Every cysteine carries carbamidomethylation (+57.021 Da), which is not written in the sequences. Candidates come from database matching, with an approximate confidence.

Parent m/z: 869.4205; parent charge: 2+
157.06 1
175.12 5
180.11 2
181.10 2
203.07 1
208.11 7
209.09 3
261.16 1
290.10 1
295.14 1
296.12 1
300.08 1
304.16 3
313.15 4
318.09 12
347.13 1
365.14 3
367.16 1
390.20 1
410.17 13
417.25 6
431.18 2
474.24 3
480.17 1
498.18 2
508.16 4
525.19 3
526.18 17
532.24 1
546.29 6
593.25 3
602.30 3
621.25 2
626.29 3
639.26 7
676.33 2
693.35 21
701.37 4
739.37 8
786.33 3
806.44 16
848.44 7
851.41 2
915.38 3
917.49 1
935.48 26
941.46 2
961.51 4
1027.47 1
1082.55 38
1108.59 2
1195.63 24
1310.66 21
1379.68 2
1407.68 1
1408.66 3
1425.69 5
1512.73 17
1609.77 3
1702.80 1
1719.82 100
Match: QPSN[+0.9840]DLFEIFEIER
Assignment confidence: 0.99
Could also be: none in contention
Modified residues: deamidation on N4
Precursor error: +0.4 ppm
Share of listed intensity explained: 62%
Bonds covered: 13 of 13
Protein match: Nephronectin (NPNT, Q6UXI9)
Position in protein: 390-403
Organism: Homo sapiens
Measured neutral mass: 1736.826 Da
Labelled peaks: y1+ 175.12 | y2+ 304.16 | y3+ 417.25 | y4+ 546.29 | y5+ 693.35 | y6+ 806.44 | y7+ 935.48 | y8+ 1082.55 | y9+ 1195.63 | y10+ 1310.66 | y11+ 1425.69 | y12+ 1512.73 | y13+ 1609.77 | b3+ 313.15 | y5-NH3+ 676.33 | y11-H2O+ 1407.68 | y11-NH3+ 1408.66 | b2-H2O+ 208.11 | b2-NH3+ 209.09 | b3-H2O+ 295.14 | b3-NH3+ 296.12 | b4-H2O+ 410.17 | b5-H2O+ 525.19 | b5-NH3+ 526.18 | b6-NH3+ 639.26 | b7-NH3+ 786.33 | b9-H2O+ 1027.47 | SN[+0.9840] internal 203.07 | LF internal 261.16 | SN[+0.9840]D-H2O internal 300.08 | SN[+0.9840]D internal 318.09 | LFE internal 390.20 | SN[+0.9840]DL internal 431.18

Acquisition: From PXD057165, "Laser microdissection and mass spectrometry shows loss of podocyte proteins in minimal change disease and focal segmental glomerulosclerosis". organism=Homo sapiens. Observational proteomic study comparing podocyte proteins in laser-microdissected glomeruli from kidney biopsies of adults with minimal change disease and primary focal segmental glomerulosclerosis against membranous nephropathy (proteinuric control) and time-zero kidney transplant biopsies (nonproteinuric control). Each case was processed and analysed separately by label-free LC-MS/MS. Recorded for this sample: material: kidney glomeruli (laser-microdissected, FFPE biopsy); clinical group: membranous nephropathy. Digestion: trypsin. The measurements were made on Q Exactive.